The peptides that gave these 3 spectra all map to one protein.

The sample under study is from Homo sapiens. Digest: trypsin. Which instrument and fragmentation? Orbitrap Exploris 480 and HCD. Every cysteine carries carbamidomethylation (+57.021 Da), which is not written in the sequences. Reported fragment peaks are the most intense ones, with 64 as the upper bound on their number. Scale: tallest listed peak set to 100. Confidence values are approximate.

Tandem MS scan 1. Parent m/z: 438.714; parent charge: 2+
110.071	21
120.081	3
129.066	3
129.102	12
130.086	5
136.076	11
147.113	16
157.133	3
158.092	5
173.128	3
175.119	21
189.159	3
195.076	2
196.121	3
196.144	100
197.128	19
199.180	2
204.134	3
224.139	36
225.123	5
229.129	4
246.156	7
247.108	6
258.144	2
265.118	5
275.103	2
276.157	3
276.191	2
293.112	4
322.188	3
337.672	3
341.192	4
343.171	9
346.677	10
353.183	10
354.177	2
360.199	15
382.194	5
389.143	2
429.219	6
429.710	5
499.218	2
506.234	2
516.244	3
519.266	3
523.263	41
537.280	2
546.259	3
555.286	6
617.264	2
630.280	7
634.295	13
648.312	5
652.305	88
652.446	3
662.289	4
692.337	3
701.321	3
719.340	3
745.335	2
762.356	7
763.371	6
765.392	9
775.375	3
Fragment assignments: imm. Y 136.076, y1-NH3 158.092, y1 175.119, a2 197.128, b2 225.123, y2-NH3 229.129, y2 246.156, internal EY-CO 265.118, internal EY-H2O 275.103, internal EY 293.112, y3-NH3 343.171, y3 360.199, parent-H2O^2 429.710, b4-H2O 499.218, y4-NH3 506.234, y4 523.263, y5-H2O 634.295, y5 652.305, y6 765.392
Likeliest peptide: (-17.03)-QLEYNAR
Posterior probability: 99%

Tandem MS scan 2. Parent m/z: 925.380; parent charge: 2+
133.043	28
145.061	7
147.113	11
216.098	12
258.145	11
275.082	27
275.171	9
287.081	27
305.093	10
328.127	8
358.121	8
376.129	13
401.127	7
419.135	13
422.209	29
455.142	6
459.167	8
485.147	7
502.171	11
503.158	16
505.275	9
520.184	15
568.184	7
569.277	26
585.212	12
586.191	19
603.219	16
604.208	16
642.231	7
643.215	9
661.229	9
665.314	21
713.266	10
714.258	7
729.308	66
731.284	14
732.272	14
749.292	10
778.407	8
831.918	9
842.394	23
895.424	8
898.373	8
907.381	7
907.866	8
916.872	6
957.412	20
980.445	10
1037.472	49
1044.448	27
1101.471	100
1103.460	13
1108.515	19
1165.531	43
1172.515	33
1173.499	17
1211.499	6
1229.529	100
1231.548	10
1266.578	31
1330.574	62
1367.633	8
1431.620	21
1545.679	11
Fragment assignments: imm. C(cam) 133.043, b2 145.061, y1 147.113, internal NT 216.098, y2-NH3 258.145, internal CN 275.082, y2 275.171, b3-H2O 287.081, b3 305.093, internal CNT-H2O 358.121, internal CNT 376.129, b4-H2O 401.127, b4 419.135, y3 422.209, internal CFM(+15.99) 455.142, b5-H2O 502.171, b5-NH3 503.158, y4-CH4SO 505.275, b5 520.184, y4 569.277, b6-H2O 603.219, b6-NH3 604.208, b7-NH3 661.229, y5-CH4SO 665.314, y5 729.308, b8-H2O 731.284, b8-NH3 732.272, b8 749.292, y6 842.394, parent-NH3^2 916.872, y7 957.412, y9-CH4SO 1037.472, y8 1044.448, y9 1101.471, b12-H2O 1103.460, y10-CH4SO 1108.515, y11-CH4SO 1165.531, y10 1172.515, y11 1229.529, y12-CH4SO 1266.578, y12 1330.574, y13-CH4SO 1367.633, y13 1431.620, y14 1545.679
Likeliest peptide: GSCNTTGAGSDICFM(+15.99)QK
Posterior probability: 99%

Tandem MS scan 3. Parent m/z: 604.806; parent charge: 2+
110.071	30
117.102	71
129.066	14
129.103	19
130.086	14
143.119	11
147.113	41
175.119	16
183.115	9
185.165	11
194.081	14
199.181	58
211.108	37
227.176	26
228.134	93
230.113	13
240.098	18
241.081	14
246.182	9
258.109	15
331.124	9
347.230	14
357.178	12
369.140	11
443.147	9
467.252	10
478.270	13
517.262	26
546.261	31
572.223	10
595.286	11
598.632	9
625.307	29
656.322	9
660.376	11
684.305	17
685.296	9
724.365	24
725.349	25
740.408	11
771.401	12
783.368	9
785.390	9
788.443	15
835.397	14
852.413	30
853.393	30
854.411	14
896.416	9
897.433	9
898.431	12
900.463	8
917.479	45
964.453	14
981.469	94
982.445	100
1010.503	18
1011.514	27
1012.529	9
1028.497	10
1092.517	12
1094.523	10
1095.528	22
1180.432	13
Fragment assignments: y1-H2O 129.103, y1-NH3 130.086, y1 147.113, b2-NH3 211.108, b2 228.134, y2 246.182, y3 347.230, b3 357.178, y4 478.270, y9-H2O^2 546.261, y5 625.307, y6-CH4SO 660.376, y8-CH4SO 917.479, y8-NH3 964.453, y8 981.469, y9-NH3 1092.517
Likeliest peptide: VQEQVM(+15.99)MTVK
Posterior probability: 95%

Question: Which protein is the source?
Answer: Plakophilin-1 (PKP1, Q13835).

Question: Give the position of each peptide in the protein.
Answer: VQEQVMMTVK (41-50), GSCNTTGAGSDICFMQK (133-149), QLEYNAR (496-502).

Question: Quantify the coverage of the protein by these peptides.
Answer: Coverage = 34/747 residues = 5%.